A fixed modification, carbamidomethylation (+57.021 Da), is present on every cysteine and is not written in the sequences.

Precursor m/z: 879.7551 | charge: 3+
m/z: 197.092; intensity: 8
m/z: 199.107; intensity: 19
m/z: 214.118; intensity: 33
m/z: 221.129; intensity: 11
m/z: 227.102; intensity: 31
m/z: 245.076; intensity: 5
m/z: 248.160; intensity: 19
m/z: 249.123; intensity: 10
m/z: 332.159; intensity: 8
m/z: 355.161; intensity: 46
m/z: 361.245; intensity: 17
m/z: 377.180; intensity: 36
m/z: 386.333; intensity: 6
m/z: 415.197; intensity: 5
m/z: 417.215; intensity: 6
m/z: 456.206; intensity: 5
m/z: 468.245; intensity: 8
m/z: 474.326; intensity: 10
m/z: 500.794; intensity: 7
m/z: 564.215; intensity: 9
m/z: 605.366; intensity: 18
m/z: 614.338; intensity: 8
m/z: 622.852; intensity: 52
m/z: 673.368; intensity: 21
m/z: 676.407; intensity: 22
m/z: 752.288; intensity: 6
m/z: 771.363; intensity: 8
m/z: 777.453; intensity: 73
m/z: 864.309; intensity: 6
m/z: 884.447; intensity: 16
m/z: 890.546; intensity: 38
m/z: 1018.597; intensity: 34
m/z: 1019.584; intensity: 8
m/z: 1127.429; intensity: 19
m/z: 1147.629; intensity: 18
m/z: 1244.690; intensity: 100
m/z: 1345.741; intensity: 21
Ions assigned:
248.160  y2
361.245  y3
474.326  y4
605.366  y5
676.407  y6
777.453  y7
890.546  y8
1018.597  y9
1147.629  y10
1244.690  y11
622.852  y11++
1345.741  y12
673.368  y12++
214.118  b2
377.180  b3
752.288  b6
500.794  y9-H2O++
614.338  y11-NH3++
197.092  b2-NH3
864.309  b7-NH3
1127.429  b9-H2O
199.107  internal-TP
221.129  internal-TF-CO
227.102  internal-PE
245.076  internal-DE
249.123  internal-TF
355.161  internal-PEQ
417.215  internal-ITAM
456.206  internal-TPEQ
468.245  internal-PEQI
Best hit: VNYMDEEYTFTPEQITAMLLTK, probability 0.99
Calculated mass: 2636.2390 Da; Error: +1.7 ppm; Bonds covered: 14 of 21; Neutral mass: 2636.243 Da; Order taken from the database: V1-N2, M4-E6, E7-F10, T21-K22

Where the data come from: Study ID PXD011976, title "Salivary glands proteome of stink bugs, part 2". Sample from Nezara viridula. Salivary glands from four mature females dissected, crushed and sonicated in extraction buffer; reduced, alkylated, cleaned up with a 2D Clean-Up Kit, digested in solution with trypsin; LC-MS/MS on Q Exactive Plus, positive ion mode. Sample conditions: material: salivary glands; sex and stage: mature female; extract: soluble protein extract, trypsin digest. Digestion: trypsin. The peptides were measured on Q Exactive Plus.